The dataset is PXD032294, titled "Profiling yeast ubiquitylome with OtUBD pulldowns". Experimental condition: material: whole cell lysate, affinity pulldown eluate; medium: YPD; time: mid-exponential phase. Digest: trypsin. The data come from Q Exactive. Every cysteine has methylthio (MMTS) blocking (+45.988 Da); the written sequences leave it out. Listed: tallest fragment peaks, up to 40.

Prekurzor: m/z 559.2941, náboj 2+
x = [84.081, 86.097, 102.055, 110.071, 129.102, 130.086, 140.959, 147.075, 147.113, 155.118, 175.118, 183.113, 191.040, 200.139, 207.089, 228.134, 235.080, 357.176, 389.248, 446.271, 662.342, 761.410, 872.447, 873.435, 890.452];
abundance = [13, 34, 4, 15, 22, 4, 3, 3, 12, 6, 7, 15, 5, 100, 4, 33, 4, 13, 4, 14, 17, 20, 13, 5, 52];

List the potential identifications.
NIEVTDGNKK
Probability: 99%

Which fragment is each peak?
84.081 Imm-K-NH3 | 86.097 Imm-L/I | 102.055 Imm-E | 129.102 y1-H2O | 130.086 y1-NH3 | 147.113 y1 | 200.139 a2 | 228.134 b2 | 357.176 b3 | 389.248 y3 | 446.271 y4 | 662.342 y6 | 761.410 y7 | 872.447 y8-H2O | 873.435 y8-NH3 | 890.452 y8

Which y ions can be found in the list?
y1, y3, y4, y6, y7 and y8.